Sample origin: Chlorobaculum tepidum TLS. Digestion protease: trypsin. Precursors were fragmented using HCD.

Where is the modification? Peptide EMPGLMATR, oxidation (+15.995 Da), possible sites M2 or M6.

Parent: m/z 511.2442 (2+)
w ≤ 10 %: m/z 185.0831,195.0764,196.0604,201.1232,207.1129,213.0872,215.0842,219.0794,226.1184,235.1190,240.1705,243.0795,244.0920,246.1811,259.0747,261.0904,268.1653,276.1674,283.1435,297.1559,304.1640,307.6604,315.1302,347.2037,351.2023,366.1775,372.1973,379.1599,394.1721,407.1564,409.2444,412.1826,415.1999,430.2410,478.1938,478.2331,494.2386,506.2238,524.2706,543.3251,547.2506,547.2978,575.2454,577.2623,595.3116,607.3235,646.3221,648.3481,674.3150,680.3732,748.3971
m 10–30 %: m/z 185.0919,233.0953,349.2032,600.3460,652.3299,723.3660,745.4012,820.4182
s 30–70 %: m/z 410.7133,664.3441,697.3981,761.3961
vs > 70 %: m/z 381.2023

The modification is assigned to M6: EMPGLM[Oxidation]ATR. What is seen for y7^2 at 381.2023, y6 at 664.3441 and y7 at 761.3961 fits M6 and does not fit M2.

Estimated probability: 99%
Peak labels: 233.0953 [a2]; 243.0795 [b2-H2O]; 261.0904 [b2]; 268.1653 [internal-PGL]; 276.1674 [y2]; 304.1640 [y5^2]; 347.2037 [y3]; 349.2032 [y7-CH4SO^2]; 372.1973 [y7-H2O^2]; 381.2023 [y7^2]; 415.1999 [internal-PGLM[Oxidation]]; 430.2410 [y4-CH4SO]; 494.2386 [y4]; 543.3251 [y5-CH4SO]; 600.3460 [y6-CH4SO]; 607.3235 [y5]; 664.3441 [y6]; 697.3981 [y7-CH4SO]; 761.3961 [y7]
Probably mixed in: SIPAGADYVK, charge 2, m/z 510.77; its peaks: 201.1232 [b2]; 246.1811 [y2]; 409.2444 [y3]; 524.2706 [y4]; 595.3116 [y5]; 652.3299 [y6]; 723.3660 [y7]; 820.4182 [y8]